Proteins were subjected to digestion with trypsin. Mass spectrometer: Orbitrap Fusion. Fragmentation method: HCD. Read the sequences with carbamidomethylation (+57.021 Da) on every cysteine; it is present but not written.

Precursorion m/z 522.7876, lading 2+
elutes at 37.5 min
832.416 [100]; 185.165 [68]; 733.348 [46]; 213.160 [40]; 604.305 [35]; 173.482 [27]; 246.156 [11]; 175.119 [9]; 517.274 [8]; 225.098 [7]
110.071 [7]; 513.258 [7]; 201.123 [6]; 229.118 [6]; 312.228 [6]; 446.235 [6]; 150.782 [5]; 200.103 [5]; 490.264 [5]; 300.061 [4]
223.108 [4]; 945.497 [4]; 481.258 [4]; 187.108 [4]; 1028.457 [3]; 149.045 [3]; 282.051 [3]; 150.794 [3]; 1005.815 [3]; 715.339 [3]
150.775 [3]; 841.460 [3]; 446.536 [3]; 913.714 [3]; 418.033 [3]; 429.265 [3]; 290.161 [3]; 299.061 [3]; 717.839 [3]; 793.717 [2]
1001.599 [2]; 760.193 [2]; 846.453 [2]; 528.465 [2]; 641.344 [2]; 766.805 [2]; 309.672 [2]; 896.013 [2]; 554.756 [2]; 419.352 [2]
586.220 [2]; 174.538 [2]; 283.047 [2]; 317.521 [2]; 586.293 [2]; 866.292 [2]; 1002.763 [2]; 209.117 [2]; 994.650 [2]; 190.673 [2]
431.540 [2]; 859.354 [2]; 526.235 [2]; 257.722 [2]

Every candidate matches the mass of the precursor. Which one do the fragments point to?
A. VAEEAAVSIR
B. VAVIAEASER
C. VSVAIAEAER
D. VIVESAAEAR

Option D. The b and y ion matches total 2 for A, 2 for B, 3 for C and 10 for D.

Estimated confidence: 99%
Labelled peaks:
y1: 175.119
a2: 185.165
VE-CO internal: 201.123
b2: 213.160
VE internal: 229.118
y2: 246.156
b3: 312.228
y4: 446.235
y5: 517.274
y6-H2O: 586.293
y6: 604.305
y7-H2O: 715.339
y7: 733.348
y8: 832.416
y9: 945.497